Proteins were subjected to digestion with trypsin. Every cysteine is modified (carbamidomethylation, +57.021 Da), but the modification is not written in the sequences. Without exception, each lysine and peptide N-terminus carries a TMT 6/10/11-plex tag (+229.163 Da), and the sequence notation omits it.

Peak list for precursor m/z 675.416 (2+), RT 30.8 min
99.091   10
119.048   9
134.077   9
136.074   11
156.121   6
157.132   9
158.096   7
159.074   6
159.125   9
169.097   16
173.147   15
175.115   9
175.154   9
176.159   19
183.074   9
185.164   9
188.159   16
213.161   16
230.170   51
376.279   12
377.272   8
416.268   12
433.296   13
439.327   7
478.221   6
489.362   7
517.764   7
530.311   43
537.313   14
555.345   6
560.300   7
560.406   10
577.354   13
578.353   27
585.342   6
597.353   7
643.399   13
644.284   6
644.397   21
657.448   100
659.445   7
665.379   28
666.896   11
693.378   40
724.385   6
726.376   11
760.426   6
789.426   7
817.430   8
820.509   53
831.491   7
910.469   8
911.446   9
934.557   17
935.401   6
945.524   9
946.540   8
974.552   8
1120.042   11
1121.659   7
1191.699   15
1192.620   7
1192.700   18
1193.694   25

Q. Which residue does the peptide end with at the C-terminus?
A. K, that is, lysine.

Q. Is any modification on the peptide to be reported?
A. No, nothing to report.

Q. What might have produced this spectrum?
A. SVNYPALK (near certain)

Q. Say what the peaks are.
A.
y4 657.448
y5 820.509
intact tag 230.170
b3 530.311
b4 693.378
a4 665.379
y6 934.557
b2 416.268
y1 376.279
precursor-NH3(2+) 666.896
imm(Y) 136.074
y3 560.406
b7 974.552
y2 489.362

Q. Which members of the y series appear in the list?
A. y1, y2, y3, y4, y5 and y6.

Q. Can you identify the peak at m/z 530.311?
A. At m/z 530.311: b3, corresponding to the first 3 residues (SVN), charge 1+.